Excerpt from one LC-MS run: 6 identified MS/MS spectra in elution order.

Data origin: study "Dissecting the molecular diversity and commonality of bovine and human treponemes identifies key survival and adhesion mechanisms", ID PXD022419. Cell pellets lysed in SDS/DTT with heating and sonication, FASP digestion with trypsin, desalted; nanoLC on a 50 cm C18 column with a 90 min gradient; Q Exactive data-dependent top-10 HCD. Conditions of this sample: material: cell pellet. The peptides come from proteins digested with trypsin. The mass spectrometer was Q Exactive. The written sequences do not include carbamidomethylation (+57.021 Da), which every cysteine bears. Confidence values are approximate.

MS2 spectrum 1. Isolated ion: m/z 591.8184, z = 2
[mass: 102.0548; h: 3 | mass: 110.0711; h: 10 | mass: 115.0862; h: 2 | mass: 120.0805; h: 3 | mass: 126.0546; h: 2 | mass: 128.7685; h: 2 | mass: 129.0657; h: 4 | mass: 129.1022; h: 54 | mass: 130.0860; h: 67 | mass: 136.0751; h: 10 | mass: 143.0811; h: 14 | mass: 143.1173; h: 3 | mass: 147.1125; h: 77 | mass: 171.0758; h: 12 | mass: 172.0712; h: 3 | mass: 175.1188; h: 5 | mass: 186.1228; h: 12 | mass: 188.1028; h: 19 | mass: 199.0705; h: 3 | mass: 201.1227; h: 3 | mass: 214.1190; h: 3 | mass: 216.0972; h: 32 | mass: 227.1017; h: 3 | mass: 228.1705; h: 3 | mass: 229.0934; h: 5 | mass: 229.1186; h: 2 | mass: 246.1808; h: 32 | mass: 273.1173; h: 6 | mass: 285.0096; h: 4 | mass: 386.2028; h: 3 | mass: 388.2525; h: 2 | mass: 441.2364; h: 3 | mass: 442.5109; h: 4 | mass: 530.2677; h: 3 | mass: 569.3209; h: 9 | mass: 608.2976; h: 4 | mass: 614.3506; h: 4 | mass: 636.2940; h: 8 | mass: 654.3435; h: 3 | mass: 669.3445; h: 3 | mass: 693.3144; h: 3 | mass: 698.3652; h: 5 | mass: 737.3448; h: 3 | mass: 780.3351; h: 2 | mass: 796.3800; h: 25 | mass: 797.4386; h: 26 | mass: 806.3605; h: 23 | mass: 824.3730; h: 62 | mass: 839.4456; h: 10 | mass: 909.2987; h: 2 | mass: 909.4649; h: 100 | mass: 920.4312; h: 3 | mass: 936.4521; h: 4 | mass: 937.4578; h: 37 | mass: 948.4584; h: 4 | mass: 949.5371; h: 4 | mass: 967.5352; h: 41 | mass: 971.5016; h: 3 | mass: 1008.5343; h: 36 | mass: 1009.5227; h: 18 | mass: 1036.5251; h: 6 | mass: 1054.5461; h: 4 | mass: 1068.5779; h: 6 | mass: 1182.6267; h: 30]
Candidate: NTGIVETSIVK with a sodium ion in place of a proton (+21.982 Da) (unlocalised)
P(correct): 0.90
Peak assignments:
909.4649	a9
147.1125	y1
130.0860	y1-NH3
824.3730	b8
129.1022	y1-H2O
967.5352	y9
937.4578	b9
1008.5343	a10
216.0972	b2
246.1808	y2
1182.6267	prec
797.4386	y7
796.3800	a8
806.3605	b8-H2O
188.1028	a2
636.2940	b6
1036.5251	b10
273.1173	b3
1068.5779	y10
698.3652	y6
608.2976	a6
949.5371	y9-H2O
920.4312	b9-NH3
737.3448	b7
228.1705	y2-H2O
201.1227	int SI
386.2028	b4
199.0705	b2-NH3

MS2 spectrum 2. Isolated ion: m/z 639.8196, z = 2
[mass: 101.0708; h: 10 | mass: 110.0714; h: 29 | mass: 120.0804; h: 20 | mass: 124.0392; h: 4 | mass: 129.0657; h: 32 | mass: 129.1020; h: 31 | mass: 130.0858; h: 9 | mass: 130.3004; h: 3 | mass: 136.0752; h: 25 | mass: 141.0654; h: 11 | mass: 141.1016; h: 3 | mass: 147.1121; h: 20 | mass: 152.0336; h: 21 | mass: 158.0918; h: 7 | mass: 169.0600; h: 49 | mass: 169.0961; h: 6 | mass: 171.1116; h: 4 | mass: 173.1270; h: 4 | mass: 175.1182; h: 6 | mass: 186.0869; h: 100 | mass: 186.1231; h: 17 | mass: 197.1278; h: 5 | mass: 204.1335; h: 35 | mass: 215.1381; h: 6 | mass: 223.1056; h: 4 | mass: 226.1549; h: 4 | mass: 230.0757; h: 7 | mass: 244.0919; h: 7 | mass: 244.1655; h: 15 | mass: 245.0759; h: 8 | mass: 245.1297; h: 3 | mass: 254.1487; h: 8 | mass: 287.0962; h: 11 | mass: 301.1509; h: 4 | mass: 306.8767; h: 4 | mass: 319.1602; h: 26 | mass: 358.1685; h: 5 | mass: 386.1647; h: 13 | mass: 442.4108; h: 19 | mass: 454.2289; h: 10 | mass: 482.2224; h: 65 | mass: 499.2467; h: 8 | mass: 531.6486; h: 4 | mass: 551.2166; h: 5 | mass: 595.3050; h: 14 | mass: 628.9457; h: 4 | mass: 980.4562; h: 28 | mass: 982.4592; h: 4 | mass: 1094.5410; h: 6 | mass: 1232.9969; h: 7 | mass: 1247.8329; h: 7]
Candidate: GQLGDNVIYN(deam)GK
P(correct): 0.99
Calculated monoisotopic mass: 1277.6252 Da | Bond coverage: 7 of 11 | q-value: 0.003
Peak assignments:
186.0869	b2
482.2224	y4
169.0600	b2-NH3
204.1335	y2
129.1020	y1-H2O
980.4562	y9
319.1602	y3
136.0752	Y immonium
147.1121	y1
186.1231	y2-H2O
595.3050	y5
386.1647	int GDNV
287.0962	int GDN
101.0708	Q immonium
130.0858	y1-NH3
230.0757	int DN
158.0918	a2
171.1116	int LG
301.1509	y3-H2O

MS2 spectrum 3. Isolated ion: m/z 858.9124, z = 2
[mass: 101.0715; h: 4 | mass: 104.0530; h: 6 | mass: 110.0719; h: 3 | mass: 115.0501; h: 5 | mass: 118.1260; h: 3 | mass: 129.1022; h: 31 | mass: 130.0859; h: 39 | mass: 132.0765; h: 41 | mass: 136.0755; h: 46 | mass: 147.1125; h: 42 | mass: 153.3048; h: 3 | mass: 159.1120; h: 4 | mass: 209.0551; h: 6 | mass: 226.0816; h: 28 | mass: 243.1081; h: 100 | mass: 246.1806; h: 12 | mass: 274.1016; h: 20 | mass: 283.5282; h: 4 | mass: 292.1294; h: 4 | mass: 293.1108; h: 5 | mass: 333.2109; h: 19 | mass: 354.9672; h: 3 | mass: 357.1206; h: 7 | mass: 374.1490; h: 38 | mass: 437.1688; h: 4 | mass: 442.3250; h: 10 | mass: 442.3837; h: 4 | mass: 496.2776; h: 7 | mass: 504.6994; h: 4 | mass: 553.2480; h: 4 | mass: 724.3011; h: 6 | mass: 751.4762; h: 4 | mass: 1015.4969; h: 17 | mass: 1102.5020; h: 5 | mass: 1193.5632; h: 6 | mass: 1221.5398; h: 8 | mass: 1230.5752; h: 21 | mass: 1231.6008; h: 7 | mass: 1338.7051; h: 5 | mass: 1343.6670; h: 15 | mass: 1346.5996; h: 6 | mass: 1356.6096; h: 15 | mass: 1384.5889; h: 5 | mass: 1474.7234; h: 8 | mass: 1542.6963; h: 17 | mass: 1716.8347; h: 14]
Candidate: NQMITNPEGTIYSVK plus a sodium ion in place of a proton (+21.982 Da), site not determined
P(correct): 0.90
Peak assignments:
243.1081	b2
136.0755	Y immonium
147.1125	y1
130.0859	y1-NH3
374.1490	b3
129.1022	y1-H2O
226.0816	b2-NH3
1230.5752	y11
333.2109	y3
1015.4969	y9
1343.6670	y12
246.1806	y2
1474.7234	y13
1221.5398	b11
357.1206	b3-NH3
496.2776	y4
1193.5632	a11
104.0530	M immonium
101.0715	Q immonium

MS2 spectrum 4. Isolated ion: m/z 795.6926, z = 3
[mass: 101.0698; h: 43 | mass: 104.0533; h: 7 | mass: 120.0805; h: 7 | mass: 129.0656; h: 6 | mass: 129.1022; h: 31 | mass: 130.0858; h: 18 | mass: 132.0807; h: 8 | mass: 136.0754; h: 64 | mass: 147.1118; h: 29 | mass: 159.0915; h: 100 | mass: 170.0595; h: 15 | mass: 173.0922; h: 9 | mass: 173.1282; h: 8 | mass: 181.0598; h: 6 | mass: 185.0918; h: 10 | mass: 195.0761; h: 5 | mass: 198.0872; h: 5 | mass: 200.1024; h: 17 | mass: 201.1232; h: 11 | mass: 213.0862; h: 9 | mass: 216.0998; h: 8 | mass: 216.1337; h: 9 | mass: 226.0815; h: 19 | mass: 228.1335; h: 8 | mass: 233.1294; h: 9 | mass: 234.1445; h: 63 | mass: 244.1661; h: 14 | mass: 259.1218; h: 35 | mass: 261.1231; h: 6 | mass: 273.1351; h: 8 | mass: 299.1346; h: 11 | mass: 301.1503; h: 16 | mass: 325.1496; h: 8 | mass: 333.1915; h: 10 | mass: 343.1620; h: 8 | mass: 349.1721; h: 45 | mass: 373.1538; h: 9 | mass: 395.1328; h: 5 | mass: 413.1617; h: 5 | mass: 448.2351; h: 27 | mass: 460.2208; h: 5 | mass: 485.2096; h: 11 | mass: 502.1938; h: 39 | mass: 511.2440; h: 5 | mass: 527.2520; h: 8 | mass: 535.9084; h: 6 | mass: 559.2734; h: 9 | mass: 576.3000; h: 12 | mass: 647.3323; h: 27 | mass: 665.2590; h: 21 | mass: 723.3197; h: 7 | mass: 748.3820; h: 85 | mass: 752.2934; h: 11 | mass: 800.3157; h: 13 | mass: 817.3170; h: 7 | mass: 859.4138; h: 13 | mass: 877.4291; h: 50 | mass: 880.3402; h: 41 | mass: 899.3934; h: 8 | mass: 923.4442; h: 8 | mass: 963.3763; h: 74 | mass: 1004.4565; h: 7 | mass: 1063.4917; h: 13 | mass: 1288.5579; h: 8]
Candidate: YPSGMESQTVQNWETAQVDSK
P(correct): 0.99
Calculated monoisotopic mass: 2384.0591 Da | Bond coverage: 13 of 20 | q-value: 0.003
Peak assignments:
159.0915	W immonium
748.3820	y7
963.3763	b9-H2O
136.0754	Y immonium
234.1445	y2
877.4291	y8
349.1721	y3
101.0698	Q immonium
880.3402	b8
502.1938	int PSGME
129.1022	y1-H2O
147.1118	y1
448.2351	y4
647.3323	y6
665.2590	b6
130.0858	y1-NH3
200.1024	int AQ
301.1503	int TAQ
1063.4917	y9
859.4138	y8-H2O
576.3000	y5
752.2934	b7
201.1232	int TV
185.0918	int PS
173.0922	int TA
559.2734	y5-NH3
373.1538	int PSGM
233.1294	a2
216.1337	y2-H2O
343.1620	int QVD
1288.5579	y11-NH3
216.0998	int SQ
173.1282	int TV-CO
228.1335	int VQ
104.0533	M immonium
261.1231	b2
198.0872	int SQ-H2O

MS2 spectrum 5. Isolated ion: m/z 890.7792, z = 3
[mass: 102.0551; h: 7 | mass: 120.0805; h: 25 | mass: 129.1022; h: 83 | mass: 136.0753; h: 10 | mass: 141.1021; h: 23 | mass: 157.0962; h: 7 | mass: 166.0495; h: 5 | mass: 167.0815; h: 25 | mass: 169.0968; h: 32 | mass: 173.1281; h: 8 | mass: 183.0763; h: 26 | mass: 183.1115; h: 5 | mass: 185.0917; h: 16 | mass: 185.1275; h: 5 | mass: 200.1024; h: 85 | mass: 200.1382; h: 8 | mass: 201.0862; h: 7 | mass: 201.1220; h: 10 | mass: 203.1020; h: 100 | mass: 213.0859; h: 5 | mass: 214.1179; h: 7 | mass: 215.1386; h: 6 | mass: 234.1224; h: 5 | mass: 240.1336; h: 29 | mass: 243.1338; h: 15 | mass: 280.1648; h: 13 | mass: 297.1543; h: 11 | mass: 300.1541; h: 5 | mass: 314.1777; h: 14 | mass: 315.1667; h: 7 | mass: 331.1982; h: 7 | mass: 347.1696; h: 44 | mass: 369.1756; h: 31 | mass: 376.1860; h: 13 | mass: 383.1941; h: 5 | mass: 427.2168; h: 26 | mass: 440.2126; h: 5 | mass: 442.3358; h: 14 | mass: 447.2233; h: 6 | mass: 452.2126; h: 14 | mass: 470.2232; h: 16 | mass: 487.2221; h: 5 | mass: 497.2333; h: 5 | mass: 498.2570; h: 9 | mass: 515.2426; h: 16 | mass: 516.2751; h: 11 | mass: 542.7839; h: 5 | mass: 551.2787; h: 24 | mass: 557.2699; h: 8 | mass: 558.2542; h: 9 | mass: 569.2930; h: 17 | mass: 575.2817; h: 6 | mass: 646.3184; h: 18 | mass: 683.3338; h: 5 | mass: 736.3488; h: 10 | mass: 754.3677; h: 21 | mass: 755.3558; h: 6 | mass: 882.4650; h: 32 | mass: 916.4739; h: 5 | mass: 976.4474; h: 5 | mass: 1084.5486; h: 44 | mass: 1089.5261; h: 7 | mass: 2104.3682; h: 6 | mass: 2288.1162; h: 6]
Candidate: AQFLDALNDTPSLEAPAAETVNAKPS
P(correct): 0.90
Calculated monoisotopic mass: 2669.3184 Da | Bond coverage: 10 of 25 | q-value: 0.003
Peak assignments:
203.1020	y2
200.1024	b2
1084.5486	y11
347.1696	b3
169.0968	int AP
369.1756	int EAPA
240.1336	int APA
183.0763	b2-NH3
427.2168	int PSLE
120.0805	F immonium
141.1021	int AP-CO
646.3184	b6
569.2930	y12-H2O^2
185.0917	y2-H2O
470.2232	int PAAET
243.1338	int LE
376.1860	int FLD
297.1543	int TVN-H2O
516.2751	y5
201.1220	int SL
558.2542	b5-NH3
498.2570	int PSLEA
557.2699	b5-H2O
200.1382	int AK
173.1281	int SL-CO
102.0551	E immonium
1089.5261	b10
157.0962	y3-H2O^2
201.0862	int EA
331.1982	y3
315.1667	int TVN
214.1179	int VN
447.2233	int FLDA
575.2817	b5
215.1386	int LE-CO
542.7839	y11^2
916.4739	y9
185.1275	int AL
183.1115	int SL-H2O
300.1541	int LDA

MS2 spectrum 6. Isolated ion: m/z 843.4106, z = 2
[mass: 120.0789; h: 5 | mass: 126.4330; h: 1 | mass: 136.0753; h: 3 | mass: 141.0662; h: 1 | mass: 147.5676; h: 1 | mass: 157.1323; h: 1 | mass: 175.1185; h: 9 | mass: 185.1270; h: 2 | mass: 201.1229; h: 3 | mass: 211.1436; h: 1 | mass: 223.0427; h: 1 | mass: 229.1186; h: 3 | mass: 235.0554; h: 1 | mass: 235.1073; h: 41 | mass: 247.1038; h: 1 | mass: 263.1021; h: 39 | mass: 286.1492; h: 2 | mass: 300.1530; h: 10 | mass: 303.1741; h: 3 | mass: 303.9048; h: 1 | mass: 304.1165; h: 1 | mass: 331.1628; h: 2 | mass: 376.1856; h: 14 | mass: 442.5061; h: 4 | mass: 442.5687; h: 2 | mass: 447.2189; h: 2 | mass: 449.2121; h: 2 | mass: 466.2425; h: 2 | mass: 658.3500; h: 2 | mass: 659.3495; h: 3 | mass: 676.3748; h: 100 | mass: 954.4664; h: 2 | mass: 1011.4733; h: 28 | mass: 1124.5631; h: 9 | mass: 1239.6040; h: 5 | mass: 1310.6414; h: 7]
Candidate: DFLADIGYDPLYGAR
P(correct): 0.99
Calculated monoisotopic mass: 1684.8097 Da | Bond coverage: 10 of 14 | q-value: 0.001
Peak assignments:
676.3748	y6
235.1073	a2
263.1021	b2
1011.4733	y9
376.1856	b3
300.1530	int LAD
175.1185	y1
1124.5631	y10
1310.6414	y12
120.0789	F immonium
1239.6040	y11
303.1741	y3
136.0753	Y immonium
229.1186	int DI
659.3495	y6-NH3
201.1229	int DI-CO
954.4664	y8
449.2121	y4-NH3
466.2425	y4
286.1492	y3-NH3
447.2189	b4
185.1270	int LA
157.1323	int LA-CO
211.1436	int PL